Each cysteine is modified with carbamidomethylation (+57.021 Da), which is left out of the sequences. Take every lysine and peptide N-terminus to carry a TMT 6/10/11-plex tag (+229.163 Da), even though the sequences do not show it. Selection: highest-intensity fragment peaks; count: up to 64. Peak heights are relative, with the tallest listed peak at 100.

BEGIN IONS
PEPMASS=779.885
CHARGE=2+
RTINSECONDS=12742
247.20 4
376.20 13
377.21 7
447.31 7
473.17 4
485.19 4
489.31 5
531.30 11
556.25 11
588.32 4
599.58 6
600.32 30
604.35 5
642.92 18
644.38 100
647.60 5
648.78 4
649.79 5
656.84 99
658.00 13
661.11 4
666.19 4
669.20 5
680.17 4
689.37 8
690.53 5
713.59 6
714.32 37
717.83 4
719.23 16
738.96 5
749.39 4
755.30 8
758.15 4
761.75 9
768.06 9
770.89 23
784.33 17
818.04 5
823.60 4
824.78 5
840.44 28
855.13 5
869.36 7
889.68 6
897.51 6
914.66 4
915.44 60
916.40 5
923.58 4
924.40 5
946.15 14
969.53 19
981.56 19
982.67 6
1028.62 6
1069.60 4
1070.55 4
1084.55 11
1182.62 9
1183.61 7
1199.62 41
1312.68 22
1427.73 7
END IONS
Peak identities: y2+ = 247.20 | b3+ = 531.30 | b4+ = 644.38 | y6+ = 719.23 | prec-H2O++ = 770.89 | b6+ = 840.44 | y8-H2O+ = 897.51 | y8+ = 915.44 | y8+ isotope = 916.40 | b7+ = 969.53 | y9+ = 1028.62 | b8+ = 1084.55 | b9+ = 1199.62 | b10+ = 1312.68 | b11+ = 1427.73
Assignment: DGELPVEDDIDL (very high, 99%)
PTMs: only the fixed ones; Formula: C64[13C]4H108N13[15N]O27; Matched intensity: 43%; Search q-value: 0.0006; Termini: one end was not made by the enzyme; Stretches of unproven order: D1-E3, P5-V6

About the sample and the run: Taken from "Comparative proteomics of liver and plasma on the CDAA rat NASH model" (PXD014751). The sample was prepared from Rattus norvegicus. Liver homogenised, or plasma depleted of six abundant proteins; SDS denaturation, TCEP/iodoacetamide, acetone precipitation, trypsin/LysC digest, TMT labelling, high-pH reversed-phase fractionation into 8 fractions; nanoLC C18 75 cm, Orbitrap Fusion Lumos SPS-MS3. The sample: strain: Han Wistar (RjHan:WI); time: 12 weeks on diet; diet: CDAA and CSAA animals mixed in one TMT plex. Protease used: trypsin. The peptide ions were fragmented by CID; the mass spectrometer was Orbitrap Fusion Lumos. MS2 resolution: low (0.5 m/z tolerance).